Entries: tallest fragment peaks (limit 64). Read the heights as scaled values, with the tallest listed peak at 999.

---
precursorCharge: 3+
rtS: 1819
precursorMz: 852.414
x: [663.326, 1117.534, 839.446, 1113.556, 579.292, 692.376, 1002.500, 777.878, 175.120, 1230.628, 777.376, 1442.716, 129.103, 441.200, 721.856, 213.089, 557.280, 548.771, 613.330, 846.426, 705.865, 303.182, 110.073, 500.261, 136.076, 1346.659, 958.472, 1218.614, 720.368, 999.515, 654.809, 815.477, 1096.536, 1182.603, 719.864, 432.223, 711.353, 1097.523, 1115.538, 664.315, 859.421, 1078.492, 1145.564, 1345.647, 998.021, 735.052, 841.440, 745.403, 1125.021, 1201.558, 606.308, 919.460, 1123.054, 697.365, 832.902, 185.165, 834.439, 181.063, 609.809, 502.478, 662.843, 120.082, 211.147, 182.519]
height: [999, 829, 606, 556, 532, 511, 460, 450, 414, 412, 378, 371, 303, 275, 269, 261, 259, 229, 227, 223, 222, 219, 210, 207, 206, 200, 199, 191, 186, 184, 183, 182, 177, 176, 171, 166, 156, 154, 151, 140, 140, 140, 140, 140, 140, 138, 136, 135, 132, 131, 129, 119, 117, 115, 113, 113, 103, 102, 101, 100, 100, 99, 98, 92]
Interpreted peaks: 120.082 -> imm. F | 136.076 -> imm. Y | 175.120 -> y(1) | 185.165 -> a(2) | 213.089 -> int PD | 303.182 -> y(2) | 432.223 -> y(3) | 441.200 -> int PDID | 500.261 -> b(8)^2 | 548.771 -> b(9)-17^2 | 557.280 -> b(9)^2 | 579.292 -> y(4) | 613.330 -> b(5) | 654.809 -> b(11)-17^2 | 663.326 -> b(11)^2 | 664.315 -> y(10)-18^2 | 692.376 -> y(5) | 711.353 -> b(12)-17^2 | 719.864 -> b(12)^2 | 720.368 -> b(12)^2 iso1 | 721.856 -> y(11)^2 | 777.376 -> b(13)^2 | 777.878 -> b(13)^2 iso1 | 839.446 -> y(6) | 846.426 -> parent-18^3 | 999.515 -> b(8) | 1002.500 -> y(7) | 1096.536 -> b(9)-17 | 1113.556 -> b(9) | 1117.534 -> y(8) | 1230.628 -> y(9) | 1345.647 -> y(10) | 1346.659 -> y(10) iso1 | 1442.716 -> y(11)
Potential peptides:
1. LVREDKEENPDIDYFLFEQR, highly likely
Molecular formula: C114H171N29O38
Theoretical neutral mass: 2554.2340 Da
Intensity explained: 71%
Cleavages seen: 13 of 19
Source protein: Methionine biosynthesis MetW (DEACI_0197, A0A8S0WVG6)
Protein positions: 281-300
Observed mass: 2554.220 Da
Stretches of unproven order: L1-D5, K6-E8

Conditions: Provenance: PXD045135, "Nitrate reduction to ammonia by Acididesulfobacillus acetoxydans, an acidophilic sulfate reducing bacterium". Derived from Acididesulfobacillus acetoxydans. Experimental condition: strain: DSM 29876; material: cells; medium: anoxic basal medium with glycerol and yeast extract; time: mid-exponential phase; treatment: nitrate as electron acceptor (20 mM nitrate). Digestion enzyme: trypsin. The spectra come from Orbitrap Exploris 480, and fragmentation was by HCD.